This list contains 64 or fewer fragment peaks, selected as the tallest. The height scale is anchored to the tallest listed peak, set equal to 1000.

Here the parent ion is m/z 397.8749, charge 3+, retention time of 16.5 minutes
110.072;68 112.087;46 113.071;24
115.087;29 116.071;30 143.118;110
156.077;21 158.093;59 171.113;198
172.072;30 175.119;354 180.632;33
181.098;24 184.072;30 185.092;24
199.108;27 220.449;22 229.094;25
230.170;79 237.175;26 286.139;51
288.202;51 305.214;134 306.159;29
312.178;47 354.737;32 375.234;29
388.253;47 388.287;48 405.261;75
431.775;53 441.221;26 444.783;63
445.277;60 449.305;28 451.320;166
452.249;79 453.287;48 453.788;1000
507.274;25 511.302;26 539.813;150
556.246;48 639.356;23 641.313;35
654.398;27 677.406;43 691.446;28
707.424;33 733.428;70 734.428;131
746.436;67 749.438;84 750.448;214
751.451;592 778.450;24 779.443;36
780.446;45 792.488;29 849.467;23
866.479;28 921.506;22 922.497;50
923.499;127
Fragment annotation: {"110.072": "imm H", "112.087": "imm R-NH3", "158.093": "y_1-NH3", "175.119": "y_1", "305.214": "tag ion", "312.178": "y_2", "441.221": "y_3", "452.249": "b_1", "556.246": "y_4"}
Candidate peptides:
#1 [+304.2071]-M[+15.9949]LADEHR: 90%
Mods: a TMTpro tag on the N-terminus and oxidation on M1 | Molecular formula: C43[13C]7H83N13[15N]2O16S | Calculated monoisotopic mass: 1190.6038 Da | Precursor mass error: -0.8 ppm | Bonds covered: 5 of 6 | Residues the ladder does not order: L2-A3

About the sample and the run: The sample was prepared from Arabidopsis thaliana. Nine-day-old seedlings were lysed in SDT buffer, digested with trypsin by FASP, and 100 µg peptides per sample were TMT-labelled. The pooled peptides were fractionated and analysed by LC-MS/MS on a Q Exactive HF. Conditions of this sample: material: seedlings; medium: MS solid medium. enzyme=trypsin. Setup: Q Exactive HF, HCD.